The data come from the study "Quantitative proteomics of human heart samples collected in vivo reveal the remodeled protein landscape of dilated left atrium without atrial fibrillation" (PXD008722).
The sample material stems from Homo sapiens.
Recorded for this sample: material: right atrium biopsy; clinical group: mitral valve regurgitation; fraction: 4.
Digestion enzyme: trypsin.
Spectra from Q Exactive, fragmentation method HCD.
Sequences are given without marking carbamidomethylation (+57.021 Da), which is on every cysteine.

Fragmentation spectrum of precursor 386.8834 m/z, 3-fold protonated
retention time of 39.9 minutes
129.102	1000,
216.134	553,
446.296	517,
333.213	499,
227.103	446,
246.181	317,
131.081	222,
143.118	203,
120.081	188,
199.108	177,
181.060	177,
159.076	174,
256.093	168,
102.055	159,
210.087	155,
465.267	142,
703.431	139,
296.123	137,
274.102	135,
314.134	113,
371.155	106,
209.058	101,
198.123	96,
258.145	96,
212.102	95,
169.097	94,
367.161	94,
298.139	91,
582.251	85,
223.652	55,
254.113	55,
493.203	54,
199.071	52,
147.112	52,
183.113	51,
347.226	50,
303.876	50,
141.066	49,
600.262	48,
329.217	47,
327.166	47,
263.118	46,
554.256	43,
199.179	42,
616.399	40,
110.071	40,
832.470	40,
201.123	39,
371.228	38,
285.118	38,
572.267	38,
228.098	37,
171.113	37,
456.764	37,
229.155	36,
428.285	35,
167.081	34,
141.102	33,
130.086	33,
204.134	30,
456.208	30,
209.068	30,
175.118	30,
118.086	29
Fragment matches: 118.086 [y1], 246.181 [y2], 333.213 [y3], 446.296 [y4], 223.652 [y4++], 616.399 [y6], 703.431 [y7], 832.470 [y8], 465.267 [y9++], 159.076 [b2], 327.166 [b4], 456.208 [b5], 600.262 [b7], 229.155 [y2-NH3], 428.285 [y4-H2O], 141.066 [b2-H2O], 212.102 [b3-H2O], 582.251 [b7-H2O], 131.081 [a2], 572.267 [a7], 256.093 [internal-ESG-H2O], 258.145 [internal-SGL], 274.102 [internal-ESG], 296.123 [internal-PES-H2O], 298.139 [internal-APE], 314.134 [internal-PES], 329.217 [internal-LSK], 371.155 [internal-PESG], 371.228 [internal-SGLL], 102.055 [immonium E]
Top candidate: ASAPESGLLSKV (very strong)
Modified residues: none | Elemental formula: C50H87N13O18 | Matched intensity: 47% | Bonds covered: 10 of 11 | Taxon: Homo sapiens | Order not fixed by the main ion series: A1-S2